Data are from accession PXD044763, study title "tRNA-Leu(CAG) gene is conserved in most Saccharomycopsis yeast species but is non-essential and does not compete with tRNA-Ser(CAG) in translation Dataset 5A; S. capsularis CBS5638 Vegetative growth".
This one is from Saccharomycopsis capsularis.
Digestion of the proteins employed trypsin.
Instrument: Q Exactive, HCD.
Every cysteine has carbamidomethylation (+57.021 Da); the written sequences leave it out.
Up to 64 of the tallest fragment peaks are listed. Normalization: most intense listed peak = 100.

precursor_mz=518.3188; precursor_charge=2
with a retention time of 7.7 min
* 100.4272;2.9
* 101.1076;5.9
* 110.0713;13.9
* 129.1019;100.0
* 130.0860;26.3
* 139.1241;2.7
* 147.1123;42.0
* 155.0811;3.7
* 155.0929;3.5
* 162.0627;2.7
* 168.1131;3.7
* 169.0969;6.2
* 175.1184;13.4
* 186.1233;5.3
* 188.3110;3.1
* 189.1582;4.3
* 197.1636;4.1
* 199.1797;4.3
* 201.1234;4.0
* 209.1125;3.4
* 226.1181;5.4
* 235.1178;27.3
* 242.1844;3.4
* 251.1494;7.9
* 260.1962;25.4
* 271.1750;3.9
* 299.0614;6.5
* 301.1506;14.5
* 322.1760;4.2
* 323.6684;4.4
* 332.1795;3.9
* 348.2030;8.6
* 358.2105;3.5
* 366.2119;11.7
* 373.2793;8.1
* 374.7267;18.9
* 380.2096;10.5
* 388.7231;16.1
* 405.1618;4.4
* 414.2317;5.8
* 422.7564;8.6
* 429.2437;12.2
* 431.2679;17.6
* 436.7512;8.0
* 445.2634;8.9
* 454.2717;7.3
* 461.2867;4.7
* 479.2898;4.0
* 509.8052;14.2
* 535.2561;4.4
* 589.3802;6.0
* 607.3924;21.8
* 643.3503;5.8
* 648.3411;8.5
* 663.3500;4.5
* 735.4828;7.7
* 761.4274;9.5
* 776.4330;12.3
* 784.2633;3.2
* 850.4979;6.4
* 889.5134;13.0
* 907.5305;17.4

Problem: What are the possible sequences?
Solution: KGDKPHLLK
Certainty: 0.99

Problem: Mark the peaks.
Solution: y1-18 (129.1019), y1 (147.1123), internal PH (235.1178), y1-17 (130.0860), y2 (260.1962), y5 (607.3924), y8 (907.5305), b7^2 (388.7231), b3 (301.1506), precursor-17^2 (509.8052), Imm-H (110.0713), b8 (889.5134), b7 (776.4330), b4 (429.2437), b7-17^2 (380.2096), b8^2 (445.2634), internal PHL (348.2030), y3 (373.2793), b8-17^2 (436.7512), internal HL (251.1494), y6 (735.4828), y8^2 (454.2717), b2-17 (169.0969), a1 (101.1076), b2 (186.1233), internal PHLL (461.2867), b6 (663.3500), b6-17^2 (323.6684), b6^2 (332.1795), b2-18 (168.1131), y2-18 (242.1844)

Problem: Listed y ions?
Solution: y1, y2, y3, y5, y6 and y8.

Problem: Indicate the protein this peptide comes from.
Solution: 60S ribosomal protein L6 (DASC09_002280, A0AAV5QDS6, Saccharomycopsis crataegensis), residues 169 to 177.

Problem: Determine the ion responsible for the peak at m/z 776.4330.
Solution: That peak, m/z 776.4330, is b7: the first 7 residues (KGDKPHL), charge 1+.

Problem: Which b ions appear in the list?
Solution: b2, b3, b4, b6, b7 and b8.